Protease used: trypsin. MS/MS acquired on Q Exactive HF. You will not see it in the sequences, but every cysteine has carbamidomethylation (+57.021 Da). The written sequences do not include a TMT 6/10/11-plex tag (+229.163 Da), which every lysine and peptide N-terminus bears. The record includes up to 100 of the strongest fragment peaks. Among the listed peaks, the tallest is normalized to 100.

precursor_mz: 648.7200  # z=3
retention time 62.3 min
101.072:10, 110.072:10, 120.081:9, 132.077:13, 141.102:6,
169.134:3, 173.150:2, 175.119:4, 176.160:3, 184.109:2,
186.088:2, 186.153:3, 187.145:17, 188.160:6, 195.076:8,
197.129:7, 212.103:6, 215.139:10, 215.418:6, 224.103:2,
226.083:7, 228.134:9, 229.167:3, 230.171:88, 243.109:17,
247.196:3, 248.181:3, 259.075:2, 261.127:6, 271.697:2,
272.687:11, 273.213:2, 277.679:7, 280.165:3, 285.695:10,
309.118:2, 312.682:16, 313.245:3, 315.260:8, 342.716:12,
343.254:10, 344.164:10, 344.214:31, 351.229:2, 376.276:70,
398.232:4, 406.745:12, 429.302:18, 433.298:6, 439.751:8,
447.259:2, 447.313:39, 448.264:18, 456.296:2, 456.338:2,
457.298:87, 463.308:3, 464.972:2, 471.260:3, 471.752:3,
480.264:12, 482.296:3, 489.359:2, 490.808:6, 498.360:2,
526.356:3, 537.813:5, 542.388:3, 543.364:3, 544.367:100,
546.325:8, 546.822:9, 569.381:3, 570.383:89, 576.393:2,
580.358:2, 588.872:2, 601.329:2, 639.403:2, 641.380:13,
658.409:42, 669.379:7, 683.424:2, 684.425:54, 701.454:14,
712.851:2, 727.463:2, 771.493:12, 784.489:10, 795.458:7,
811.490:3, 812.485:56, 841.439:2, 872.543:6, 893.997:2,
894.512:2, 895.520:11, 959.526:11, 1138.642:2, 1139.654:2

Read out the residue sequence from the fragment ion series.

Charge 3+ and m/z 648.7200 put the neutral mass of the precursor at 1943.138 Da.

y series, C-terminal end first, starting from the mass of water plus a proton (19.018):
y1 376.276: +357.258 = K(+229.16)
y2 447.313: +71.037 = A
y3 544.367: +97.054 = P
y4 658.409: +114.042 = N
y5 771.493: +113.084 = L/I
y6 872.543: +101.050 = T
What remains between the final y ion and the whole peptide (MH+)? 1071.60 = an unread stretch

b series, reading in from the N-terminus, initial value a proton (1.007):
b1 344.214: +343.207 = N with the terminal +229.16
b2 457.298: +113.084 = L/I
b3 570.383: +113.085 = L/I
b4 684.425: +114.042 = N
b5 812.485: +128.060 = Q
b6 959.526: +147.041 = M(+15.99)

Between the cleavages of b 959.526 and y 872.543, by the precursor mass: 113.08 = L/I

The matched peptide reads NLINQM[+15.9949]LTINPAK and has a calculated mass of 1943.128 Da. Telling L from I takes more than these masses.

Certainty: 0.99
Ions assigned:
y1: 376.276
y2: 447.313
y3: 544.367
y3 2+: 272.687
y4: 658.409
y5: 771.493
y6: 872.543
b1: 344.214
b2: 457.298
b3: 570.383
b4: 684.425
b5: 812.485
b6: 959.526
y3-H2O: 526.356
y4-NH3: 641.380
b5-NH3: 795.458
b6-CH4SO: 895.520
a2: 429.302
a3: 542.388
a5: 784.489
internal-NP-CO: 184.109
internal-LT-CO: 187.145
internal-LT-H2O: 197.129
internal-NP: 212.103
internal-LT: 215.139
internal-IN: 228.134
internal-NQ: 243.109
internal-M[+15.9949]L: 261.127
imm. Q: 101.072
whole tag: 230.171